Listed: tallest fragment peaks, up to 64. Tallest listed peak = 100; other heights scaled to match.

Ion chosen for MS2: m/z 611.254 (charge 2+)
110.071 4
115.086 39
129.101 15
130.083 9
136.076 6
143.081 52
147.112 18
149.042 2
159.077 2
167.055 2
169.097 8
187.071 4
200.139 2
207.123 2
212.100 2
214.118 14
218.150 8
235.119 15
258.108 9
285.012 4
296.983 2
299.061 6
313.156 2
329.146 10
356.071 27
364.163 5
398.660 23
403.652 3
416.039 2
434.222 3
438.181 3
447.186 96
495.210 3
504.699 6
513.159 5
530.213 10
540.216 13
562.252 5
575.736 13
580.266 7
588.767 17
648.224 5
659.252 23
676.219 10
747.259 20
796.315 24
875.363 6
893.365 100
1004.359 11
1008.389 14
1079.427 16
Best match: AAADPHEC[+45.9877]YAK
Certainty: 0.99
Intensity explained: 84%
Bonds covered: 9 of 10
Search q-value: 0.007
Protein: Albumin (ALB, P02768)
Protein's organism: Homo sapiens
Precursor neutral mass: 1220.493 Da
Specificity: one end was not made by the enzyme
Peak assignments: 110.07 [immonium H] | 115.09 [a2] | 129.10 [y1-H2O] | 136.08 [immonium Y] | 143.08 [b2] | 147.11 [y1] | 159.08 [int. AD-CO] | 187.07 [int. AD] | 200.14 [y2-H2O] | 207.12 [int. PH-CO] | 214.12 [b3] | 218.15 [y2] | 235.12 [int. PH] | 258.11 [int. AAD] | 329.15 [b4] | 364.16 [int. PHE] | 398.66 [y6++] | 438.18 [y7-H2O++] | 447.19 [y7++] | 504.70 [y8++] | 513.16 [int. PHEC[+45.9877]] | 530.21 [y4] | 540.22 [y9++] | 575.74 [y10++] | 659.25 [y5] | 676.22 [int. PHEC[+45.9877]Y] | 747.26 [int. PHEC[+45.9877]YA] | 796.32 [y6] | 893.37 [y7] | 1004.36 [b9] | 1008.39 [y8] | 1079.43 [y9]

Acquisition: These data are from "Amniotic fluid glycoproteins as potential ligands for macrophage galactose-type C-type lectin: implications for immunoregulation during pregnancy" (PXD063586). This sample is of Homo sapiens origin. Sample details: material: amniotic fluid. Enzyme: trypsin. Instrument used: Orbitrap Exploris 480.